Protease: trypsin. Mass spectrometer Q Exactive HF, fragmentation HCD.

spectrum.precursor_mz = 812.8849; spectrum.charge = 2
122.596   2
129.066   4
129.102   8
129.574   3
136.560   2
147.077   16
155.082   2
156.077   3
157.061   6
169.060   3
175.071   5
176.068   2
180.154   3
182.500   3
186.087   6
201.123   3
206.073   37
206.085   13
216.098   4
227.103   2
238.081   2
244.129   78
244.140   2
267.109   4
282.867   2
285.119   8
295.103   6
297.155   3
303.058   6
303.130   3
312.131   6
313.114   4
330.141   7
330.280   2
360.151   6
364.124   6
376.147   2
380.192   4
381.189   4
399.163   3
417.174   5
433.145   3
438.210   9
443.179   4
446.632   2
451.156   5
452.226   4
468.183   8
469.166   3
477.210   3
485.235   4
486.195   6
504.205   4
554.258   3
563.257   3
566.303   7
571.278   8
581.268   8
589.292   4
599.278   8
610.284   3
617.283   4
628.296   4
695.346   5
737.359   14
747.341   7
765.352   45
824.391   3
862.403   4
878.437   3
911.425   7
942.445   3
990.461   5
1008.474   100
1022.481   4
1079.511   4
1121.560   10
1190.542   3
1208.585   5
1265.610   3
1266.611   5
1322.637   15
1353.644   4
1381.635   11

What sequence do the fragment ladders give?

For precursor m/z 812.8849 and charge 2+: neutral mass 1623.755 Da.

Take water plus a proton (19.018) as the start and read the y series from the C-terminus:
y1 147.077: +128.059 = Q
y2 244.129: +97.052 = P
y3 381.189: +137.060 = H
y4 438.210: +57.021 = G
y5 566.303: +128.093 = K
y6 695.346: +129.043 = E
y7 824.391: +129.045 = E
y8 911.425: +87.034 = S
y9 1008.474: +97.049 = P
y10 1121.560: +113.086 = L/I
y11 1208.585: +87.025 = S
y12 1265.610: +57.025 = G
y13 1322.637: +57.027 = G
Step from the final y ion to the whole peptide (MH+): 302.13 = a stretch of undetermined residues

b series, read from the N-terminus, beginning at a proton (1.007):
b2 175.071: +174.064 = perhaps A + C, or S + S (order unknown)
b3 303.130: +128.059 = Q
b4 360.151: +57.021 = G
b5 417.174: +57.023 = G
b6 504.205: +87.031 = S
b7 617.283: +113.078 = L/I
b 1381.635: +764.352 = a stretch of undetermined residues
Going from the last b ion to the whole peptide (MH+ minus water): 225.12 = perhaps P + Q (order unknown)

Combined: [174.064]QGGSLPSEEKGHPQ. These steps give only the mass of each gap. L is written for L/I.

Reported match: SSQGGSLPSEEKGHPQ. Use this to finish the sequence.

174.064 = SS (calculated 174.064)
Its calculated mass is 1623.749 Da, and the precursor gives 1623.755.

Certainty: 99%
Identified fragments: 129.066: y_1-H2O, 147.077: y_1, 157.061: b_2-H2O, 175.071: b_2, 186.087: QG internal, 201.123: SL internal, 216.098: SQ internal, 227.103: y_2-NH3, 244.129: y_2, 285.119: b_3-H2O, 303.130: b_3, 330.141: SQGG internal, 360.151: b_4, 381.189: y_3, 399.163: b_5-H2O, 417.174: b_5, 438.210: y_4, 443.179: PSEE internal, 452.226: EKGH internal, 486.195: b_6-H2O, 504.205: b_6, 566.303: y_5, 589.292: a_7, 599.278: b_7-H2O, 617.283: b_7, 628.296: PSEEKG internal, 695.346: y_6, 824.391: y_7, 911.425: y_8, 990.461: y_9-H2O, 1008.474: y_9, 1121.560: y_10, 1208.585: y_11, 1265.610: y_12, 1266.611: y_12 13C, 1322.637: y_13, 1353.644: a_14, 1381.635: b_14